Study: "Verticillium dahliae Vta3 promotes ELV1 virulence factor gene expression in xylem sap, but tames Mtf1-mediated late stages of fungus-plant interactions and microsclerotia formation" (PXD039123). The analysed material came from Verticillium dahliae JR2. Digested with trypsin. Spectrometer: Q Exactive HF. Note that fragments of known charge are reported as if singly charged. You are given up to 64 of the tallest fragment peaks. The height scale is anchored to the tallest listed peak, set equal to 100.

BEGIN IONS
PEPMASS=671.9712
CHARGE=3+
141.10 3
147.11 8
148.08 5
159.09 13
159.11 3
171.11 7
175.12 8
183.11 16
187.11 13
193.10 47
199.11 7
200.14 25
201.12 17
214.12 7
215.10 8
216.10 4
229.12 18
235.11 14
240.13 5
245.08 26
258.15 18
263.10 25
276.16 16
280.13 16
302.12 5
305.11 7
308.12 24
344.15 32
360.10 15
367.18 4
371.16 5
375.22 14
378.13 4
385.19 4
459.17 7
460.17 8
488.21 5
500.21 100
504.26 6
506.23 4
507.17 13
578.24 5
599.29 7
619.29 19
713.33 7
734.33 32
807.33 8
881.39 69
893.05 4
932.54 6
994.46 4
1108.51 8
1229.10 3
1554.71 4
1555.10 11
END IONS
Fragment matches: 147.11 (y1) | 159.09 (W immonium) | 171.11 (internal PT-28) | 187.11 (internal DV-28) | 193.10 (a1) | 199.11 (internal PT) | 201.12 (internal EV-28) | 214.12 (internal VN) | 215.10 (internal DV) | 229.12 (internal EV) | 235.11 (internal FD-28) | 245.08 (internal DE) | 258.15 (y2-18) | 263.10 (internal FD) | 276.16 (y2) | 280.13 (a2) | 302.12 (internal WD) | 308.12 (b2) | 344.15 (internal DEV) | 360.10 (internal DDE) | 375.22 (y3) | 378.13 (internal FDD) | 385.19 (internal PTW) | 459.17 (internal DDEV) | 488.21 (b4-18) | 500.21 (internal PTWD) | 504.26 (y4) | 506.23 (b4) | 507.17 (internal FDDE) | 619.29 (y5) | 713.33 (internal PTWDVN) | 734.33 (y6) | 807.33 (b6) | 881.39 (y7) | 994.46 (y8) | 1108.51 (y9)
Top candidate: (+57.02)-YSPTWDVNIFDDEVEK, leaning
Measured neutral mass: 2012.892 Da